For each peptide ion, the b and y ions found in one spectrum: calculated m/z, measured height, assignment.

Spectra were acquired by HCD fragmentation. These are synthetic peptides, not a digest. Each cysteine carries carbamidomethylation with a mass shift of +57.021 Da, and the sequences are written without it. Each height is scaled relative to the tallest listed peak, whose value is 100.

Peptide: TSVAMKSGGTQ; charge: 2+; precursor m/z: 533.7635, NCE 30
147.08 39 y(1)+
189.09 42 b(2)+
248.12 7 y(2)+
288.16 13 b(3)+
359.19 14 b(4)+
439.72 4 y(9)++
449.20 9 y(5)+
577.29 29 y(6)+
618.33 4 b(6)+
708.33 54 y(7)+
779.37 100 y(8)+
878.44 40 y(9)+

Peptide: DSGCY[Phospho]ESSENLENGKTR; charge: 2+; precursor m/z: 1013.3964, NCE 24
175.12 5 y(1)+
276.17 7 y(2)+
461.28 12 y(4)+
575.33 17 y(5)+
663.15 6 b(5)+
704.37 21 y(6)+
792.19 13 b(6)+
817.45 4 y(7)+
879.22 4 b(7)+
883.86 6 y(14)++
912.37 50 y(15)++
931.50 16 y(8)+
955.88 100 y(16)++
1060.54 5 y(9)+
1095.30 4 b(9)+
1147.57 6 y(10)+
1234.60 23 y(11)+
1322.42 7 b(11)+
1363.64 7 y(12)+

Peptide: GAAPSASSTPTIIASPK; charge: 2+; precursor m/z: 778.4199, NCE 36
129.07 38 b(2)+
147.11 13 y(1)+
200.10 21 b(3)+
244.17 64 y(2)+
297.16 6 b(4)+
331.20 52 y(3)+
384.19 5 b(5)+
402.23 32 y(4)+
413.76 5 y(8)++
455.22 5 b(6)+
515.32 39 y(5)+
628.40 11 y(6)+
678.87 8 y(14)++
729.45 5 y(7)+
826.50 100 y(8)+
927.55 26 y(9)+
1014.58 36 y(10)+
1101.61 49 y(11)+
1172.65 34 y(12)+
1259.68 35 y(13)+
1356.74 12 y(14)+